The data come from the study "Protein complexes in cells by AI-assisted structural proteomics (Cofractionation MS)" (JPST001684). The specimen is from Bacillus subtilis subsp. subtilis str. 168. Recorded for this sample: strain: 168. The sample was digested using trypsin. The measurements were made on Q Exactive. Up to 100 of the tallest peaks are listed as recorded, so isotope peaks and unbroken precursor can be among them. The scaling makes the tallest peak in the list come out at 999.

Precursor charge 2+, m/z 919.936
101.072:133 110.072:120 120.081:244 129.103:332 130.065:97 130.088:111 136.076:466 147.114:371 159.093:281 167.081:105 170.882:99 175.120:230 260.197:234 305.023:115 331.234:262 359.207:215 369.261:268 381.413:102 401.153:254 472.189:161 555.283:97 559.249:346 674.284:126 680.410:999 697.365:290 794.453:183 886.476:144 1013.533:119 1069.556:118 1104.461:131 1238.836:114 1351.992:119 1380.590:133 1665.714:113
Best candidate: ERTGN[+0.9840]DAMEVFEQALK (high)
Modifications: deamidation on N5
Theoretical neutral mass: 1837.8516 Da
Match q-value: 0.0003
Protein match: Small ribosomal subunit protein uS7 (rpsG, P21469)
Protein's organism: Bacillus subtilis
Assigned peaks: 147.114: y(1), 559.249: b(5), 129.103: y(1)-H2O, 331.234: y(3), 120.081: Imm-F, 260.197: y(2), 359.207: a(3), 1380.590: b(12), 101.072: Imm-Q, 1104.461: b(10), 674.284: b(6), 130.088: y(1)-NH3